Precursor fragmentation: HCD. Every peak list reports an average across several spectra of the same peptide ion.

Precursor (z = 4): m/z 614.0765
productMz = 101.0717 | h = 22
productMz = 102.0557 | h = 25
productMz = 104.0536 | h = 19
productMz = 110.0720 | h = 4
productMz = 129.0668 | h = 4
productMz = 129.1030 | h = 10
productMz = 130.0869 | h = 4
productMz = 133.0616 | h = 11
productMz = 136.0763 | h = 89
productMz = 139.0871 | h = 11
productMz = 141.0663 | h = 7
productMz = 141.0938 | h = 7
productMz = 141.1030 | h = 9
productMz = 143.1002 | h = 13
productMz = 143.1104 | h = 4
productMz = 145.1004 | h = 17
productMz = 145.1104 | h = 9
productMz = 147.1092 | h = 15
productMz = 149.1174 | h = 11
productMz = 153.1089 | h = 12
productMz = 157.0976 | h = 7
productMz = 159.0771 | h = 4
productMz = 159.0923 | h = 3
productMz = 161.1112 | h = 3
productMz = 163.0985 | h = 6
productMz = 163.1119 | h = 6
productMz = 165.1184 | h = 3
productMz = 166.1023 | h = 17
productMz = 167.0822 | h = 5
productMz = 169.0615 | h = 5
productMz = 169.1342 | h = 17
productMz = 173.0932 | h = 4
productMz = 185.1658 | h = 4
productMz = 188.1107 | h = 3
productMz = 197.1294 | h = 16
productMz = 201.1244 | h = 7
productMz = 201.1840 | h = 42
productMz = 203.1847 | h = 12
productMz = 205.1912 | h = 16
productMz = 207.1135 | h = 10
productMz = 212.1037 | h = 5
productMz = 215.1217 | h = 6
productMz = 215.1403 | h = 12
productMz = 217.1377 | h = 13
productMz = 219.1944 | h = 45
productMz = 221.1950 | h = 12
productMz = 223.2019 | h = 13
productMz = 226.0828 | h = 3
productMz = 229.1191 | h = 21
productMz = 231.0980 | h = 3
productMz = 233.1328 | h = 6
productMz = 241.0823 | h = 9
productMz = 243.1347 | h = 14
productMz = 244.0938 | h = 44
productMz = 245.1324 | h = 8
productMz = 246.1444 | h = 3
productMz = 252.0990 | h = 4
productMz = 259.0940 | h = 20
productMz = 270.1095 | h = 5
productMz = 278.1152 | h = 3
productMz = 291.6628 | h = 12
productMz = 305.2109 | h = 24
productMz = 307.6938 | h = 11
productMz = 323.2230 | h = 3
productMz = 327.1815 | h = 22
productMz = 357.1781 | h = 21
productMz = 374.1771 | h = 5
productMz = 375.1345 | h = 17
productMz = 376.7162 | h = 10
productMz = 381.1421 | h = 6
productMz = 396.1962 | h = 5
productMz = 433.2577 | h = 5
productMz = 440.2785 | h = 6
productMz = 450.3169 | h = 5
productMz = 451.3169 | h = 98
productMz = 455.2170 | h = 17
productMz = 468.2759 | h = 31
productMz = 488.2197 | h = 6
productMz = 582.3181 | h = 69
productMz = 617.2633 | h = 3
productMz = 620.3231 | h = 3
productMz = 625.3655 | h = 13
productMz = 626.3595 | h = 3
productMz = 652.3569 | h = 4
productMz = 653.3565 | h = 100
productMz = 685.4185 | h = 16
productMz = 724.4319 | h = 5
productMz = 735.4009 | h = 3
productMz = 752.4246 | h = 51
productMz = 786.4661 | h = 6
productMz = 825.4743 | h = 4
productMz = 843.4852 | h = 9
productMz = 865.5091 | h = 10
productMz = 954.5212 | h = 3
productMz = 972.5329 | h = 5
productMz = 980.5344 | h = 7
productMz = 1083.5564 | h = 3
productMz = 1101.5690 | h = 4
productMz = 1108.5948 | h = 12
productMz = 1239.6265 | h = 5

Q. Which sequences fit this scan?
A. (+304.21)-YNAVIDQMLEEGTAYK(+304.21)
Confidence: 0.99

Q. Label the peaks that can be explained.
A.
mz,ion
101.0717,imm Q
102.0557,imm E
104.0536,imm M
136.0763,imm Y
141.0663,int(GT-18)
145.1004,int(TA-28)
159.0771,int(GT)
173.0932,int(TA)
201.1244,int(ID-28)
215.1403,int(LE-28)
217.1377,int(ML-28)
229.1191,int(ID)
231.0980,int(EE-28)
241.0823,int(EE-18)
243.1347,int(LE)
244.0938,int(DQ)
245.1324,int(ML)
259.0940,int(EE)
305.2109,intact tag
307.6938,y2(2+)
357.1781,int(IDQ)
374.1771,int(MLE)
375.1345,int(DQM)
440.2785,a1
451.3169,y1
468.2759,b1
488.2197,int(IDQM)
582.3181,b2
625.3655,a3
626.3595,a3 M+1
653.3565,b3
685.4185,y3
724.4319,a4
735.4009,b4-17
752.4246,b4
786.4661,y4
825.4743,y5-18
843.4852,y5
865.5091,b5
954.5212,y6-18
972.5329,y6
980.5344,b6
1083.5564,y7-18
1101.5690,y7
1108.5948,b7
1239.6265,b8

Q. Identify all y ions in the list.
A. y1, y2, y3, y4, y5, y6 and y7.

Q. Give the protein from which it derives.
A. Glutamate--tRNA ligase (gltX, P04805), residues 82 to 97.

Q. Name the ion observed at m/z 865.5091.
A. m/z 865.5091: b5, the first 5 residues (YNAVI), charge 1+.

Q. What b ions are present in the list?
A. b1, b2, b3, b4, b5, b6, b7 and b8.